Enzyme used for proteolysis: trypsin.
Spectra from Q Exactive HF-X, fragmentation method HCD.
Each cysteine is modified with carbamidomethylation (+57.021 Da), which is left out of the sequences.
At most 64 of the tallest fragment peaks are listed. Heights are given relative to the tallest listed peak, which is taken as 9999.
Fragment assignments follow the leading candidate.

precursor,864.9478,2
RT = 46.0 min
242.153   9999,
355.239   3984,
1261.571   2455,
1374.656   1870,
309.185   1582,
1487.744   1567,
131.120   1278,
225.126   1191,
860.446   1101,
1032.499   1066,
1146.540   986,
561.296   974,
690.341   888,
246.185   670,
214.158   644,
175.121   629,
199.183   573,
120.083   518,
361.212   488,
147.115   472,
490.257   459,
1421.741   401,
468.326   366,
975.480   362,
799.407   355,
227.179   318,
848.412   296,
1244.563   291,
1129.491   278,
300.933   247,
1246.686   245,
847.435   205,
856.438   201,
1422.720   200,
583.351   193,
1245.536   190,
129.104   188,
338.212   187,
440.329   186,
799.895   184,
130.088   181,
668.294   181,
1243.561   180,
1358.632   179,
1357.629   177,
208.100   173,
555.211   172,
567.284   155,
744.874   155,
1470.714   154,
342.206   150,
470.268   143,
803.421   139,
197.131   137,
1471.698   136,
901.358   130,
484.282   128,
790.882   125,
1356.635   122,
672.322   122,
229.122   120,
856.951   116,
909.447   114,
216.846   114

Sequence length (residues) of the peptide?
Residue count: 16.

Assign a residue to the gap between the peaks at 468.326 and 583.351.
A gap of 115.025 fits aspartate (D), residue mass 115.027.

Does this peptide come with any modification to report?
No reportable modification.

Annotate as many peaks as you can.
129.104,y1-H2O+
130.088,y1-NH3+
147.115,y1+
199.183,int(II-CO)
214.158,a2+
225.126,b2-NH3+
227.179,int(II)
229.122,int(ID)
242.153,b2+
246.185,y2+
338.212,b3-NH3+
342.206,int(IID)
355.239,b3+
361.212,y3+
440.329,a4+
468.326,b4+
470.268,int(QIID)
490.257,y4+
561.296,y5+
583.351,b5+
672.322,y6-H2O+
690.341,y6+
799.407,y15-H2O++
799.895,y15-NH3++
803.421,y7+
856.438,parent-NH3++
860.446,y8+
909.447,b9-NH3+
975.480,y9+
1032.499,y10+
1146.540,y11+
1243.561,y12-H2O+
1261.571,y12+
1356.635,y13-H2O+
1357.629,y13-NH3+
1358.632,y13-NH3+ iso1
1374.656,y13+
1470.714,y14-NH3+
1487.744,y14+

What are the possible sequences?
IQIIDNGDGIEAEDVK
Confidence in the match: almost certain, 99%
Other possibilities: nothing close

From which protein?
DNA mismatch repair protein MutL (mutL, A0AAW8R8T0, Carnobacterium divergens), residues 55 to 70.

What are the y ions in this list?
y1, y2, y3, y4, y5, y6, y7, y8, y9, y10, y11, y12, y13 and y14.

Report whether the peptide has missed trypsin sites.
Count: 0.